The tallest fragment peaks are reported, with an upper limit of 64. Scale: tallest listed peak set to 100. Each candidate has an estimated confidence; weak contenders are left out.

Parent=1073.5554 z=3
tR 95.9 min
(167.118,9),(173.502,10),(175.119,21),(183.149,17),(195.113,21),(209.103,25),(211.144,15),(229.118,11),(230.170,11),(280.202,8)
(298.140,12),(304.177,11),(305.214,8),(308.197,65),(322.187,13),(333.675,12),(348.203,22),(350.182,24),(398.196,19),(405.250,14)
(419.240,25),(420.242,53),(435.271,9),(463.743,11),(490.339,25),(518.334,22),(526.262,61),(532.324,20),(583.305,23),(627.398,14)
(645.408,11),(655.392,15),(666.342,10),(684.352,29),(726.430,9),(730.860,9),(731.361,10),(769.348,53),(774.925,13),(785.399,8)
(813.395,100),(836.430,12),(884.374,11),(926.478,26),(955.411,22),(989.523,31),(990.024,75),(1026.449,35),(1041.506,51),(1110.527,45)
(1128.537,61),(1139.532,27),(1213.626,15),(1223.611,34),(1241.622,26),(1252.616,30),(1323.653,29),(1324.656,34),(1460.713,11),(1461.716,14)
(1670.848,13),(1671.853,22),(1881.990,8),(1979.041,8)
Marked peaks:
- int PP-CO, 167.118
- y(1), 175.119
- int IP-CO, 183.149
- int PP, 195.113
- int HA, 209.103
- int IP, 211.144
- int ID, 229.118
- cleaved tag, 305.214
- int IPP, 308.197
- int LHA, 322.187
- int PLH, 348.203
- int PPLP, 405.250
- int PLHA, 419.240
- b(1), 420.242
- int LHAL, 435.271
- int PPLPL, 518.334
- y(4), 526.262
- int PLHAL, 532.324
- b(2), 583.305
- int PLHALL, 645.408
- int PPLPLH, 655.392
- b(3)-H2O, 666.342
- b(3), 684.352
- y(13)++, 730.860
- y(13)++ isotope, 731.361
- y(6), 769.348
- a(4), 785.399
- b(4), 813.395
- y(7), 884.374
- b(5), 926.478
- y(8), 955.411
- y(18)++, 989.523
- y(9), 1026.449
- b(6), 1041.506
- b(7)-H2O, 1110.527
- b(7), 1128.537
- y(10), 1139.532
- a(8), 1213.626
- b(8)-H2O, 1223.611
- b(8), 1241.622
- y(11), 1252.616
- y(12), 1323.653
- y(12) isotope, 1324.656
- y(13), 1460.713
- y(13) isotope, 1461.716
- y(15), 1670.848
- y(15) isotope, 1671.853
ID: [TMTpro]-DYTEIDSIPPLPLHALLAADQDTSYR
Confidence in the match: confident
Competing matches: nothing close
Formula: C138[13C]7H225N33[15N]2O47; Theoretical neutral mass: 3217.6468 Da; Error: -0.7 ppm; Intensity explained: 82%; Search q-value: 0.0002; Protein match: Dmx-like 2 (Dmxl2, F1M3W5); Species: Rattus norvegicus; Neutral mass: 3217.644 Da; Residues the ladder does not order: P9-L11, P12-L13, Q21-D22, T23-Y25

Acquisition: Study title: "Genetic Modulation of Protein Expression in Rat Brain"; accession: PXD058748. The material is from Rattus norvegicus. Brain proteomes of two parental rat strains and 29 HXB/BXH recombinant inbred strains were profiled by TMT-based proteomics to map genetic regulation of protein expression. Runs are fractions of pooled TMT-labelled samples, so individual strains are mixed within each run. The sample: material: whole brain. The digestion used trypsin. The instrument was Orbitrap Fusion, and the fragmentation method was HCD.